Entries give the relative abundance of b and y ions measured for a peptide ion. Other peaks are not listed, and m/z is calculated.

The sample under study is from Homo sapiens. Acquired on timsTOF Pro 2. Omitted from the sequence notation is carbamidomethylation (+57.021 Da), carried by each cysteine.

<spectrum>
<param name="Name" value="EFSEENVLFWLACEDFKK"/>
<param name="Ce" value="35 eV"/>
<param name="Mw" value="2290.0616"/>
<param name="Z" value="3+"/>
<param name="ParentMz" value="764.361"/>
<m_z>275.208 277.118 826.376 897.413 964.467 1007.983 1010.498 1196.577</m_z>
<height>74 45 35 100 13 90 40 35</height>
<ann>"y2" "b2" "y6" "y7" "y15++" "y16++" "y8" "y9"</ann>
</spectrum>

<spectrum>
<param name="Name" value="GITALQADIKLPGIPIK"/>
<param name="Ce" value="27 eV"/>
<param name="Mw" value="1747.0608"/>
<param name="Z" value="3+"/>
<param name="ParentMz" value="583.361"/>
<m_z>272.160 343.198 357.250 456.282 489.839 582.871 624.408 646.900 703.443 737.492 738.961 770.404 789.485 978.671 1011.583 1093.698</m_z>
<height>46 19 42 23 39 35 78 47 54 22 29 23 100 33 16 20</height>
<ann>"b3" "b4" "y3" "b5" "y9++" "y11++" "y6" "y12++" "y13++" "y7" "y14++" "b8" "y15++" "y9" "b10" "y10"</ann>
</spectrum>

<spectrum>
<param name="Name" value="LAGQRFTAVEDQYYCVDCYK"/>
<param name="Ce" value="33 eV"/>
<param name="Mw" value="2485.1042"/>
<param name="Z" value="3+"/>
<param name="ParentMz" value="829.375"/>
<m_z>310.176 470.207 472.769 504.202 585.234 585.733 594.804 658.833 673.378 684.302 740.365 771.797 774.426 844.333 845.463 901.912 944.531 951.446 1007.396 1008.960 1073.574 1122.988 1151.499 1170.459 1187.017 1188.601 1298.518 1316.659 1413.545 1479.723</m_z>
<height>43 42 50 89 43 64 63 62 29 44 100 38 44 76 38 44 40 54 87 65 45 69 28 54 41 42 37 23 5 21</height>
<ann>"y2" "y3" "b9++" "y7++" "y4" "y8++" "b11++" "b12++" "b6" "y5" "b13++" "y11++" "b7" "y6" "b8" "b15++" "b9" "b16++" "y7" "b17++" "b10" "y17++" "y18++" "y8" "y19++" "b11" "y9" "b12" "y10" "b13"</ann>
</spectrum>

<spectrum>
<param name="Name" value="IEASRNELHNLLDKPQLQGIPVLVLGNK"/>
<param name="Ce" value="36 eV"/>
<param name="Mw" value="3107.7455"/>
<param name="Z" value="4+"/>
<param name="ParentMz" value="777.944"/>
<m_z>314.171 318.177 420.271 431.261 457.241 525.770 530.330 582.791 639.333 643.414 671.347 695.875 738.451 742.482 753.389 800.390 802.498 817.436 839.535 860.012 913.474 916.554 929.992 952.619 973.096 986.534 1009.640 1030.117 1050.533 1079.074 1098.647 1135.616 1137.699 1277.660 1505.771</m_z>
<height>32 31 57 44 36 75 40 52 47 22 45 41 49 33 39 29 29 32 100 35 24 26 34 20 30 27 37 33 42 32 27 31 18 17 30</height>
<ann>"b3" "y3" "y8++" "y4" "b8++" "b9++" "y5" "b10++" "b11++" "y6" "b6" "b12++" "y14++" "y7" "b13++" "b7" "y15++" "b14++" "y8" "y16++" "b8" "y17++" "b16++" "y9" "y18++" "b17++" "y10" "y19++" "b9" "b19++" "y20++" "b20++" "y11" "b11" "b13"</ann>
</spectrum>